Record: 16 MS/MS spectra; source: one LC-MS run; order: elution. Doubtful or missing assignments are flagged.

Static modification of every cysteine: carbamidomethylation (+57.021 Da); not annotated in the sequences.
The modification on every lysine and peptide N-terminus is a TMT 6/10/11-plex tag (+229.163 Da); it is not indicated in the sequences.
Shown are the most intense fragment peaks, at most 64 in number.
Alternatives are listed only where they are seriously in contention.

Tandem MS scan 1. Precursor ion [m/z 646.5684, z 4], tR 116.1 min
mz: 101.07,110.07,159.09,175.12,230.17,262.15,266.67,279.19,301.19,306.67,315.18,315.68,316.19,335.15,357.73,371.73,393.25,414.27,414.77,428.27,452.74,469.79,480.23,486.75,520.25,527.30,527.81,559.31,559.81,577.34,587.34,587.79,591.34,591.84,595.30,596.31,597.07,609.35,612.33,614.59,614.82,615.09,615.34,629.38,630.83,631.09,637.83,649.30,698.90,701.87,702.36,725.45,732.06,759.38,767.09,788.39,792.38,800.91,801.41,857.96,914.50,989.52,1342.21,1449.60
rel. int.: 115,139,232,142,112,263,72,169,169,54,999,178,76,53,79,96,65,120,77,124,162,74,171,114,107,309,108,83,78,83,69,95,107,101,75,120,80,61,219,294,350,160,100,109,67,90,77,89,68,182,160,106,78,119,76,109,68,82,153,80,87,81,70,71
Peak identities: {"imm. W": 159.09, "y1+": 175.12, "y2+": 262.15, "b3++": 315.18, "b4++": 371.73, "b5++": 428.27, "y7++": 452.74, "y4+": 520.25, "b7++": 559.31, "y9-H2O++": 587.34, "y9++": 596.31, "b3-NH3+": 612.33, "y14+++": 614.82, "b3+": 629.38, "y5+": 649.30, "b4-NH3+ or y11-NH3++": 725.45, "y6-NH3+": 788.39, "y11-NH3+": 1449.60}
First choice: RQDLLM[+15.9949]DQM[+15.9949]WTVREEESR, probability 0.99
Elemental formula: C104[13C]4H176N31[15N]O37S2
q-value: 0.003
Stretches of unproven order: R1-D3, M6-D7, Q8-M9, W10-T11, V12-R13

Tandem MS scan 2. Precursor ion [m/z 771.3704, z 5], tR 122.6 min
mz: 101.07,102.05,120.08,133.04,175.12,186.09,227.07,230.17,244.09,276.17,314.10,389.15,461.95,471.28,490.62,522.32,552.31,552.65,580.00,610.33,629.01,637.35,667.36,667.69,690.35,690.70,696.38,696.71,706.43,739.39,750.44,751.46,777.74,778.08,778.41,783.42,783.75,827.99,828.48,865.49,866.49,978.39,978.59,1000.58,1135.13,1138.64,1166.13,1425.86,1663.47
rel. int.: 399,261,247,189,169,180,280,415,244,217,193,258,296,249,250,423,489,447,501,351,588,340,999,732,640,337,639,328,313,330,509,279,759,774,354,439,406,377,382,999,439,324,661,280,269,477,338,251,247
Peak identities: {"imm. F": 120.08, "y1+": 175.12, "y2+": 276.17, "y4+": 522.32, "b3+": 610.33, "y5+": 637.35, "b4+": 667.36, "b15+++": 696.38, "b8++": 706.43, "b16+++": 739.39, "y6+": 750.44, "y6+ isotope": 751.46, "b17+++": 778.08, "b11++": 827.99, "y7+": 865.49, "y7+ isotope": 866.49, "y8+": 978.59, "b14++": 1000.58, "y9+": 1138.64, "b17++": 1166.13}
First choice: HQDGHKLHGADTEDSEDQAANCLDLDFVTR, probability 0.99
Elemental formula: C155[13C]8H252N46[15N]2O58S
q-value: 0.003
Stretches of unproven order: H1-D3, H5-H8, G9-D11, T12-D14, Q18-N21, F27-V28

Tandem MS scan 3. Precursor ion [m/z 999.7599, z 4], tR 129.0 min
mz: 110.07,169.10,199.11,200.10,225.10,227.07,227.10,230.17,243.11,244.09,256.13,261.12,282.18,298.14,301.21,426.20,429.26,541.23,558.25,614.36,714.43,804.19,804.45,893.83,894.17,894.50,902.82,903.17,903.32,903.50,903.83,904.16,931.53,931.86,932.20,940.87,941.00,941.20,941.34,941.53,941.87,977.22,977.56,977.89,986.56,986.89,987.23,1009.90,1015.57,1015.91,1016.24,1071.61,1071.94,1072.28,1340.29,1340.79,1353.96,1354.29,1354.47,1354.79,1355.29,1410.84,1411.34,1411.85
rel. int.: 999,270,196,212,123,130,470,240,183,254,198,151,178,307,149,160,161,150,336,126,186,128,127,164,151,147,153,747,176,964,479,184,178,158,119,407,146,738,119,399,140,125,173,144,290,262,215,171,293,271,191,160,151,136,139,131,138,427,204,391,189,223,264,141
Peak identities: {"imm. H": 110.07, "y2-H2O+": 243.11, "y2-NH3+": 244.09, "y2+": 261.12, "b1+": 301.21, "b2+": 429.26, "y5-NH3+": 541.23, "y5+": 558.25, "b4+": 614.36, "b10++": 714.43, "y16++": 903.50, "b21+++": 941.20, "b20++": 1354.29, "b21++ or b10-NH3+": 1410.84}
First choice: AQQGPSSQGKPAYFREEEEEIHSPALLPEAQN, probability 0.90
Elemental formula: C169[13C]8H273N45[15N]2O58
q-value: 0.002
Stretches of unproven order: Q3-G4, P5-K10, P11-E16, H22-L27, P28-A30, Q31-N32

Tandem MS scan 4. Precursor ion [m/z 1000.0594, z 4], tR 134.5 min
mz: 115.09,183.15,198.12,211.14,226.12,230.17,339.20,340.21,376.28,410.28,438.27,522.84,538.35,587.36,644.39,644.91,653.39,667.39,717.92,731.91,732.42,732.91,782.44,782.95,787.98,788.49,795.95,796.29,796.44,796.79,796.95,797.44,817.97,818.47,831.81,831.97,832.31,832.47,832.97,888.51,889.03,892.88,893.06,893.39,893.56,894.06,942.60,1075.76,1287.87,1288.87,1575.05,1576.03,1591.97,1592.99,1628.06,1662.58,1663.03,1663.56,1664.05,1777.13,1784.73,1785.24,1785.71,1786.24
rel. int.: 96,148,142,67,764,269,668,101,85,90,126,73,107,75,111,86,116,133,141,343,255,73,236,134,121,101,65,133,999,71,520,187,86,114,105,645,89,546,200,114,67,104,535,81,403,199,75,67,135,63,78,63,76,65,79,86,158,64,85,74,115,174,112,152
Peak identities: {"y1+": 376.28, "b5++": 522.84, "y5++": 538.35, "y7++": 644.39, "b7++": 667.39, "b8++": 731.91, "b9++": 796.44, "b10++": 831.97, "b11++": 888.51, "y12++": 893.06, "y5+": 1075.76, "y7+": 1287.87, "y7+ isotope": 1288.87, "y10+": 1575.05, "y10+ isotope": 1576.03, "b9+": 1591.97, "b9+ isotope": 1592.99, "b10+": 1663.03, "y12+": 1785.24}
First choice: QKVTEECEEAIPQLVPIGETPDKENVK, probability 0.99
Elemental formula: C164[13C]16H298N38[15N]4O56S
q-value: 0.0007
Stretches of unproven order: Q1-E5, E6-C7, P12-V15, P16-I17, G18-T20, P21-D22, K23-V26

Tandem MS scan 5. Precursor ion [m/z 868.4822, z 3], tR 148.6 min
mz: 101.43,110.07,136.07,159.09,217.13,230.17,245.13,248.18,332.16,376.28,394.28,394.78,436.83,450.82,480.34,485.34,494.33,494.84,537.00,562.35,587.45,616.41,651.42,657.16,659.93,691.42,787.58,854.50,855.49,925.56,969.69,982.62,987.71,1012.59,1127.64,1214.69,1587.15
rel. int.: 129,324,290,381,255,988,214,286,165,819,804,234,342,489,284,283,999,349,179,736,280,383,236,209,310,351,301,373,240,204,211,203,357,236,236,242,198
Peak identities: {"imm. Y": 136.07, "imm. W": 159.09, "y1+": 376.28, "b3++": 394.28, "b4++": 450.82, "b5-H2O++": 485.34, "b5++": 494.33, "y2+": 562.35, "b1+": 587.45, "b7++": 616.41, "b8++": 659.93, "y3+": 691.42, "b3+": 787.58, "y4+": 854.50, "y4+ isotope": 855.49, "y5+": 925.56, "b5-H2O+": 969.69, "b5+": 987.71, "y6+": 1012.59, "y7+": 1127.64, "y8+": 1214.69}
First choice: KISLSPFSASDSAYEWK, probability 0.99
Elemental formula: C112[13C]12H190N23[15N]3O34
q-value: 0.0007
Stretches of unproven order: I2-S3, P6-F7

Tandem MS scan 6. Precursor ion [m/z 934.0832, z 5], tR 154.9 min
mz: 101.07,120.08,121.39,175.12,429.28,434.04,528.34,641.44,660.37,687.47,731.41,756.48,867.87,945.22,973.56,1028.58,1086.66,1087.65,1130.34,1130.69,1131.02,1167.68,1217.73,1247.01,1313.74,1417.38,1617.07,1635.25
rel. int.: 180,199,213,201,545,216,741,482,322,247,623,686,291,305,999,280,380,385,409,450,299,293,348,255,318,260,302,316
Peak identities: {"imm. F": 120.08, "y1+": 175.12, "b2+": 429.28, "b3+": 528.34, "b4+": 641.44, "y6+": 660.37, "y7+": 731.41, "b5+": 756.48, "b7+": 973.56, "y26+++": 1028.58, "b8+": 1086.66, "y11+": 1217.73, "y12-NH3+": 1313.74}
First choice: AQVLDCGLQEQLWPHM[+15.9949]ESLRPRPSVYIPEFIAANQTAR, probability 0.90
Elemental formula: C204[13C]4H326N57[15N]O60S2
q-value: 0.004
Stretches of unproven order: A1-Q2, C6-G7, Q9-L12, W13-I27, P28-I31, A33-A37

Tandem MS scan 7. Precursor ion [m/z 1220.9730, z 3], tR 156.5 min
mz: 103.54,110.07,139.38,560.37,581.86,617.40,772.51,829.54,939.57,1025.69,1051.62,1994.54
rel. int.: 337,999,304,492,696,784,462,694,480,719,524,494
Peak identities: {"imm. H": 110.07, "y3+": 560.37, "b9++": 581.86, "y4+": 617.40, "b5+": 772.51, "b6+": 829.54, "b8+": 1025.69, "y8+": 1051.62}
First choice: LISQTGPVHAPIFTMSVEVDGSNFEASGPSK, probability 0.60

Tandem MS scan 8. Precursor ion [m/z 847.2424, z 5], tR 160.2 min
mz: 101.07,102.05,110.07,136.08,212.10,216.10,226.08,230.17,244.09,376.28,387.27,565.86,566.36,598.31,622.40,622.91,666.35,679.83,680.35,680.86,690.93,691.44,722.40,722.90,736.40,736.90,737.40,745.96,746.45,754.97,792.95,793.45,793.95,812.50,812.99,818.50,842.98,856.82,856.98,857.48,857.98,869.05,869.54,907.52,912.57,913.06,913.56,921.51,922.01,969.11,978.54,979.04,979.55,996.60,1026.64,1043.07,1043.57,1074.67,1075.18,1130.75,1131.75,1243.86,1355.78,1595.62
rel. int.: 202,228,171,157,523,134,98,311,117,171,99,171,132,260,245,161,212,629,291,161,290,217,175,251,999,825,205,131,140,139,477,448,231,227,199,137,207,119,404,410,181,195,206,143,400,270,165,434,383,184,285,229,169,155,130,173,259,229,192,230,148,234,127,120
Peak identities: {"imm. H": 110.07, "imm. Y": 136.08, "y1+": 376.28, "y4++": 387.27, "y7++": 565.86, "b8++": 598.31, "y8++": 622.40, "b9++": 679.83, "y9++": 690.93, "b10++": 736.40, "y10++": 754.97, "b11++": 792.95, "y11++": 812.50, "b12++": 856.98, "y12++": 869.05, "y13++": 912.57, "y21+++ or b13++": 921.51, "y14++": 969.11, "b14++": 978.54, "b15++": 1043.07, "y16++": 1074.67, "y7+": 1130.75, "y7+ isotope": 1131.75, "y8+": 1243.86}
First choice: SYIDRDSEYLLQENEPNLSLDQHLLEDLQRK, probability 0.99
Elemental formula: C179[13C]8H297N47[15N]2O62
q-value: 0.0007
Stretches of unproven order: S1-E8, E13-N14, P16-N17, L25-D27, L28-R30

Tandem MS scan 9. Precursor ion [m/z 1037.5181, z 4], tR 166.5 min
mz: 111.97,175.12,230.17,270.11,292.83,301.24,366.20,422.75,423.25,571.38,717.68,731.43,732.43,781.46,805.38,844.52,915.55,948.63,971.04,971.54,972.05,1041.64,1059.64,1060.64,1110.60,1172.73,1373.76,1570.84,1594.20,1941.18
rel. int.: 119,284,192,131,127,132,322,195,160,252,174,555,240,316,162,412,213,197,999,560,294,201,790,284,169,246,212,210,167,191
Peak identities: {"y1+": 175.12, "a1+": 301.24, "b4++": 366.20, "b5++": 422.75, "b3+": 571.38, "b4+": 731.43, "b4+ isotope": 732.43, "y7+": 781.46, "b5+": 844.52, "b6+": 915.55, "y15++": 971.04, "b8-H2O+": 1041.64, "b8+": 1059.64, "b8+ isotope": 1060.64, "b9+": 1172.73, "y15+": 1941.18}
First choice: VLECLASGIVMPDGSGIYDPCEKEATDAIGHLDR, probability 0.90
Elemental formula: C172[13C]8H290N44[15N]2O59S3
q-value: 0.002
Stretches of unproven order: V1-E3, S7-G8, V10-D19, P20-D27, A28-D33

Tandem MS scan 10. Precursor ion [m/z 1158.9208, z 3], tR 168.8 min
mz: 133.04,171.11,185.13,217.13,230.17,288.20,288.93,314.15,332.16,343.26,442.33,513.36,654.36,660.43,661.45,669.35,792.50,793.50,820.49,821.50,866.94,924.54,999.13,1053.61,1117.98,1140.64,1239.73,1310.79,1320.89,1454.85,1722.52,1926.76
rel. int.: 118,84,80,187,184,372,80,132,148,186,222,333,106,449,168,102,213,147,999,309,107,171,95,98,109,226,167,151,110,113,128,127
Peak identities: {"y2+": 288.20, "b1+": 343.26, "b2+": 442.33, "b3+": 513.36, "b4+": 660.43, "b4+ isotope": 661.45, "y5+": 669.35, "a5+": 792.50, "b5+": 820.49, "b5+ isotope": 821.50, "y8+": 924.54, "y9+": 1053.61, "y10+": 1140.64, "y11+": 1239.73, "y12+": 1310.79}
First choice: LVAFCPFSSSQVALENANAVSEGVVHEDLR, probability 0.90
Elemental formula: C149[13C]4H241N40[15N]O49S
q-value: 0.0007
Stretches of unproven order: P6-N18, G23-V25, H26-D28, L29-R30

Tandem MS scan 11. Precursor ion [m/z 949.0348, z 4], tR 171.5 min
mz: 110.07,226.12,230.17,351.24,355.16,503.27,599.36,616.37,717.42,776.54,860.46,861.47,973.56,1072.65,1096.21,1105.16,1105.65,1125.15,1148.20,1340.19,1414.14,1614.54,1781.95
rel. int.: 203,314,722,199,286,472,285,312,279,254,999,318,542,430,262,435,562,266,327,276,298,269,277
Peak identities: {"imm. H": 110.07, "b3+": 503.27, "y5+": 599.36, "b4+": 616.37, "a5+": 717.42, "b6+": 860.46, "b6+ isotope": 861.47, "b7+": 973.56, "b8+": 1072.65, "b18-H2O++": 1096.21, "b18++": 1105.16}
First choice: GSEIEDLVLLDEEARPVNLPPALKHPQELL, probability 0.90
Elemental formula: C165[13C]8H284N40[15N]2O52
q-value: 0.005
Stretches of unproven order: G1-E3, E5-D6, L9-N18, L19-H25, P26-L30

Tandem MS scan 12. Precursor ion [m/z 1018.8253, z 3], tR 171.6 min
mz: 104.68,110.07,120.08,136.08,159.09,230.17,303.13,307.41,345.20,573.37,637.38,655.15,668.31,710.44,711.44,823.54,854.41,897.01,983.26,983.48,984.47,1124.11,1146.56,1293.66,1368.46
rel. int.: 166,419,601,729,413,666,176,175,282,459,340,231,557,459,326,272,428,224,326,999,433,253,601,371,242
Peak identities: {"imm. H": 110.07, "imm. F": 120.08, "imm. Y": 136.08, "imm. W": 159.09, "b1+": 345.20, "y3+": 637.38, "b3+": 668.31, "b4+": 854.41, "b5+": 983.48, "b5+ isotope": 984.47, "y7+ or b6+": 1146.56, "b7+": 1293.66}
First choice: DYCWEYFLSSNTLQMLHNM[+15.9949]K, probability 0.90
Elemental formula: C131[13C]8H206N30[15N]2O39S3
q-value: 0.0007
Stretches of unproven order: Y2-C3, Y6-F7, L8-H17, N18-K20

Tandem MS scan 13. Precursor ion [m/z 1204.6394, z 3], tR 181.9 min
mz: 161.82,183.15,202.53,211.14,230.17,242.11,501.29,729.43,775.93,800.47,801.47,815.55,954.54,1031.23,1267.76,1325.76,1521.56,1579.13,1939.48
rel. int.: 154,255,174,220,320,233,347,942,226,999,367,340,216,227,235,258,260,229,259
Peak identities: {"b3+": 501.29, "b5+": 729.43, "b6+": 800.47, "b6+ isotope": 801.47, "y4+": 815.55, "b8+": 954.54, "b12+": 1325.76}
First choice: GVDLDAPGSINGVPLLEVDLDSFEDKPWR, probability 0.90
Elemental formula: C157[13C]8H257N37[15N]2O51
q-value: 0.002
Stretches of unproven order: G1-D3, L4-D5, P7-G8, S9-G12, V13-D25, K26-R29

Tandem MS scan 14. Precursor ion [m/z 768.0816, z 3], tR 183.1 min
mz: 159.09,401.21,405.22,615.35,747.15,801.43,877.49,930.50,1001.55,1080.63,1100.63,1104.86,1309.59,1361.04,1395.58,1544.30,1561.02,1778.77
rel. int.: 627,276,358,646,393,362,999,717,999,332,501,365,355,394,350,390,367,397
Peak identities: {"imm. W": 159.09, "b4++": 401.21, "y3+": 405.22, "b3+": 615.35, "b4+": 801.43, "y7+": 877.49, "b5+": 930.50, "b6+": 1001.55, "b7+": 1100.63}
First choice: QQEWEAVVLIPFIDETR, probability 0.90
Elemental formula: C103[13C]4H165N24[15N]O31
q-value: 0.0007
Stretches of unproven order: Q1-E3, V8-I10, P11-D14, E15-R17

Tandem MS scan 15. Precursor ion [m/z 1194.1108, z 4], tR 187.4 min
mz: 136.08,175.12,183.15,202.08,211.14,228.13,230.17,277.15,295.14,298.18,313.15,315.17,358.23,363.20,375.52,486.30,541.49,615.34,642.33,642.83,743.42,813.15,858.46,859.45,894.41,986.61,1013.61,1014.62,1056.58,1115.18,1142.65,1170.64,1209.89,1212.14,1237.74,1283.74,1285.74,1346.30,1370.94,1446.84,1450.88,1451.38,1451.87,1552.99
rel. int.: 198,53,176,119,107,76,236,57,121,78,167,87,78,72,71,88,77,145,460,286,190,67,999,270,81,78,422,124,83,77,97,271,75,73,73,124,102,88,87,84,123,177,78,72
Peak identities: {"imm. Y": 136.08, "y1+": 175.12, "b1+": 358.23, "y3+": 363.20, "b2+": 486.30, "b3+": 615.34, "b9++": 642.33, "b4+": 743.42, "b5+": 858.46, "b5+ isotope": 859.45, "y9+": 1013.61, "y9+ isotope": 1014.62, "b7+": 1056.58, "a8+ or b18-H2O++": 1142.65, "b8+": 1170.64, "b9+": 1283.74, "y10+": 1370.94, "b10+": 1446.84, "y23++": 1450.88}
First choice: QQEQDPTNLYISNLPISMDEQELENMLKPFGHVISTR, probability 0.90
Elemental formula: C203[13C]8H336N52[15N]2O67S2
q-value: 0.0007
Stretches of unproven order: P6-T7, I11-L14, P15-L27, P29-I34, S35-T36

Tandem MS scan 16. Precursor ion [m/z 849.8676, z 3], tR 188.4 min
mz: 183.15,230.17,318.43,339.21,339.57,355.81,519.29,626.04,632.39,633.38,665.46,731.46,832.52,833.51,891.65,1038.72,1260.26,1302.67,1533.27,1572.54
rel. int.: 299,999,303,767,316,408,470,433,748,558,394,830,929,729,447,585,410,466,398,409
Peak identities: {"b3+": 519.29, "b4+": 632.39, "b5+": 731.46, "b6+": 832.52, "y4+": 891.65, "y5+": 1038.72}
First choice: GMTLVTPLQLLLFASKK, probability 0.90
Elemental formula: C111[13C]12H210N23[15N]3O28S
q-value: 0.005
Stretches of unproven order: G1-T3, P7-L12, A14-K17

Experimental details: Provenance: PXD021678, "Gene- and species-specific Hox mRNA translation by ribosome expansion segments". The sample analysed here came from Mus musculus. 4xS1m aptamer RNA affinity pulldown from cryomilled lysates, RNase A elution, reduction/alkylation, trypsin digestion, C18 desalting, TMT 6plex labelling; nano-UPLC C18 180 min gradient, Orbitrap Elite data-dependent top-15 HCD. Conditions of this sample: strain: FVB; material: embryo lysate; time: embryonic day 11.5; extract: 4xS1m aptamer RNA pulldown, RNase A eluate. Peptides were produced with trypsin as the protease. Measured on LTQ Orbitrap Elite (HCD). The fragment scans are low resolution (about ±0.5 m/z).